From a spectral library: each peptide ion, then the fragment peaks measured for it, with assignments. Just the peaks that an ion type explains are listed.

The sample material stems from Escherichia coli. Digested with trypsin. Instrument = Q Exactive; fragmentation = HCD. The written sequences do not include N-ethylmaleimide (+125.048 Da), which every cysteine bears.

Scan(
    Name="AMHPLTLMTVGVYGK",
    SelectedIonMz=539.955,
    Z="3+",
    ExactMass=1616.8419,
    ions=[(104.053, 83, "imm M"), (110.071, 83, "imm H"), (129.102, 61, "y1-H2O"), (130.086, 13, "y1-NH3"), (136.076, 50, "imm Y"), (147.113, 45, "y1"), (173.128, 39, "internal TV-CO"), (183.150, 18, "internal PL-CO"), (201.122, 13, "internal TV"), (204.134, 60, "y2"), (211.143, 22, "internal PL"), (340.144, 64, "b3"), (367.197, 100, "y3"), (523.285, 76, "y5"), (550.280, 15, "b5"), (622.353, 24, "y6"), (633.321, 47, "b6-H2O"), (651.327, 18, "b6"), (723.404, 49, "y7"), (736.417, 14, "a7"), (746.398, 20, "b7-H2O"), (764.409, 50, "b7"), (978.495, 15, "b9-H2O")]
)
Confidence in the match: secure

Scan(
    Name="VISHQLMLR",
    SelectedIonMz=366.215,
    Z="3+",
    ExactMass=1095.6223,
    ions=[(104.053, 5, "imm M"), (110.071, 76, "imm H"), (175.118, 34, "y1"), (185.165, 51, "a2"), (197.103, 17, "internal SH-CO"), (207.087, 15, "internal SH-H2O"), (225.098, 82, "internal SH"), (288.201, 7, "y2"), (353.156, 8, "internal SHQ"), (399.227, 4, "y6(2+)"), (419.243, 16, "y3"), (532.326, 59, "y4"), (643.358, 21, "y5-NH3"), (660.386, 100, "y5"), (797.446, 9, "y6"), (884.471, 5, "y7")]
)
Confidence in the match: secure

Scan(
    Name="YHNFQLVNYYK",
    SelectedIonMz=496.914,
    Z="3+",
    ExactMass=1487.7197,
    ions=[(101.072, 12, "imm Q"), (110.072, 35, "imm H"), (120.081, 69, "imm F"), (129.102, 39, "y1-H2O"), (130.086, 12, "y1-NH3"), (136.076, 100, "imm Y"), (147.113, 28, "y1"), (214.118, 27, "internal VN"), (250.119, 35, "internal NY-CO"), (252.109, 6, "internal HN"), (278.113, 21, "internal NY"), (301.129, 74, "b2"), (310.176, 56, "y2"), (327.203, 7, "internal LVN"), (377.181, 8, "internal VNY"), (415.173, 43, "b3"), (441.176, 7, "internal NYY"), (473.241, 8, "y3"), (527.235, 6, "internal HNFQ"), (562.241, 19, "b4"), (570.251, 7, "y4-NH3"), (587.282, 39, "y4"), (686.353, 21, "y5"), (690.299, 30, "b5"), (799.436, 21, "y6"), (803.386, 9, "b6")]
)
Confidence in the match: secure

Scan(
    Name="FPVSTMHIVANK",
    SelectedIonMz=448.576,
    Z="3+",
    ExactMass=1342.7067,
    ions=[(104.053, 4, "imm M"), (110.072, 30, "imm H"), (120.081, 100, "imm F"), (121.086, 13, "imm F iso1"), (129.102, 29, "y1-H2O"), (130.087, 9, "y1-NH3"), (131.084, 9, "y2(2+)"), (147.113, 11, "y1"), (217.134, 8, "a2"), (245.129, 6, "b2"), (261.155, 9, "y2"), (284.161, 3, "internal PVS"), (332.193, 9, "y3"), (385.209, 2, "internal PVST"), (431.261, 9, "y4"), (457.185, 4, "internal STMH"), (544.346, 5, "y5"), (653.308, 5, "internal PVSTMH"), (681.403, 5, "y6")]
)
Confidence in the match: secure

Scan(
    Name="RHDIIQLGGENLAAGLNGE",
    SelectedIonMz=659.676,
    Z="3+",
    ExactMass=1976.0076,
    ions=[(110.071, 26, "imm H"), (130.050, 85, "y1-H2O"), (143.118, 37, "internal LG-CO"), (148.061, 35, "y1"), (171.113, 29, "internal LG"), (187.070, 33, "y2-H2O"), (205.082, 41, "y2"), (319.124, 45, "y3"), (382.210, 22, "b6(2+)"), (409.198, 46, "b3"), (471.215, 26, "y5-H2O"), (522.281, 79, "b4"), (542.257, 40, "y6-H2O"), (635.363, 97, "b5"), (709.368, 26, "b13(2+)"), (763.422, 100, "b6"), (876.500, 49, "b7")]
)
Confidence in the match: secure